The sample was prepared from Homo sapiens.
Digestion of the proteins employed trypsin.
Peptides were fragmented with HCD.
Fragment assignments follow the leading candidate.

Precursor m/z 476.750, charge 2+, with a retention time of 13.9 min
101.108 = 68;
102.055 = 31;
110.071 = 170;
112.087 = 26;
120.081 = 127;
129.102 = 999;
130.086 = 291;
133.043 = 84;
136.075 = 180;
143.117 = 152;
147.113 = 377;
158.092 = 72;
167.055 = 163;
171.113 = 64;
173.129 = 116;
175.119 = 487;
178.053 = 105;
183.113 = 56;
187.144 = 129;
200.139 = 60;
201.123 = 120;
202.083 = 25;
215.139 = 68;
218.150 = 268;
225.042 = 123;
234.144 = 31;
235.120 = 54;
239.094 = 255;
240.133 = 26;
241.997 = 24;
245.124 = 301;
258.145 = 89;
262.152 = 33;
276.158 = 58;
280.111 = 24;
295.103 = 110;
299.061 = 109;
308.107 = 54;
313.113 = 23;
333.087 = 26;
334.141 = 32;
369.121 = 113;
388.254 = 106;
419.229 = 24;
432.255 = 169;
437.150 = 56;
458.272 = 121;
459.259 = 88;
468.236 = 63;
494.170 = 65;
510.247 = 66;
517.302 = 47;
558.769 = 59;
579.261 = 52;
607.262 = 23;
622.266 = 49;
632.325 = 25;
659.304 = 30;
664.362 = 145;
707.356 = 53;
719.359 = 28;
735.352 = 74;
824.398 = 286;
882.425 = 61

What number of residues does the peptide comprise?
8 amino acid residues.

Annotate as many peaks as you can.
129.102	y1-H2O
147.113	y1
130.086	y1-NH3
824.398	y7
218.150	y2
664.362	y6
120.081	imm(F)
201.123	y2-NH3
388.254	y4
133.043	imm(C(cam))
735.352	b6
101.108	a1
494.170	internal C[Carbamidomethyl]FEG
468.236	precursor-NH3^2
200.139	y2-H2O
437.150	internal C[Carbamidomethyl]FE
707.356	a6
622.266	b5
517.302	y5
334.141	internal FEG
102.055	imm(E)

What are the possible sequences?
KC[Carbamidomethyl]FEGIAK (confident)

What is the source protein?
Dynein axonemal heavy chain 3 (DNAH3, Q8TD57), residues 1201 to 1208; it is shared, with other genes numbering 2.

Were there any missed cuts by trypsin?
Uncut after K1; total 1.